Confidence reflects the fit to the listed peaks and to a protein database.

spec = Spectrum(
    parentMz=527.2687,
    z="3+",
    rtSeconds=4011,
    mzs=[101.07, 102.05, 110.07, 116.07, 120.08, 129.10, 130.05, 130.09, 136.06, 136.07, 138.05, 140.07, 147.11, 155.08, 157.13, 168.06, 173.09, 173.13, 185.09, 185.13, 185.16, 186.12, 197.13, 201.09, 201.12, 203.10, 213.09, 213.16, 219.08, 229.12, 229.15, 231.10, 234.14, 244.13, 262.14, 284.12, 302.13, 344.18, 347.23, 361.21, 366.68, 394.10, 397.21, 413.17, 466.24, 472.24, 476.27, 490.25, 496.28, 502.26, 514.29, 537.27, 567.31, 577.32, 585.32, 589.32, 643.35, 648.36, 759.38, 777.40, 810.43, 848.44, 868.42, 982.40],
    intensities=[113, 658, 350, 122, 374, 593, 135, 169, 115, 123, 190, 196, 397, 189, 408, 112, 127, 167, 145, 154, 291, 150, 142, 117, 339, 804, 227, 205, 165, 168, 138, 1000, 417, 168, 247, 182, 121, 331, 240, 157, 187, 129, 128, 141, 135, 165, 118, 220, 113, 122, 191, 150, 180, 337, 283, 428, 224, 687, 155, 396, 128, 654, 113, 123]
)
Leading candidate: TELVAAM[Oxidation]AEATELSK
Confidence in the match: 99%
Explained intensity: 62%
Backbone bonds with an ion: 12 of 14
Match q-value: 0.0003
Protein match: HU family DNA-binding protein (GXM18_22690, A0ABX6JHC0)
Protein positions: 4-18
Protein's organism: Blautia producta
Observed mass: 1578.784 Da
Fragment matches: 102.05 imm(E) | 129.10 y1-H2O | 130.09 y1-NH3 | 147.11 y1 | 155.08 int. AT-H2O | 173.09 int. AT | 173.13 int. LS-CO | 185.16 int. LV-CO | 201.09 int. AE | 201.12 int. LS | 203.10 a2 | 213.09 b2-H2O | 213.16 int. LV | 219.08 int. AM[Oxidation] | 231.10 b2 | 234.14 y2 | 284.12 int. EAT-H2O | 302.13 int. EAT | 344.18 b3 | 347.23 y3 | 476.27 y4 | 496.28 b5-H2O | 514.29 b5 | 567.31 b6-H2O | 577.32 y5 | 585.32 b6 | 648.36 y6 | 759.38 y7-H2O | 777.40 y7 | 848.44 y8

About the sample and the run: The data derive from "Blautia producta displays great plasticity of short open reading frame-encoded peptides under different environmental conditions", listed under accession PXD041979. Sampled organism(s): Blautia producta ATCC 27340 = DSM 2950. The sample: strain: DSM 2950; genome: CP039126; material: cells; time: exponential phase; medium: YCFA; extract: low-molecular-weight fraction, basic depletion (ACN/TEAB). The digesting enzyme was trypsin. Fragmented using HCD.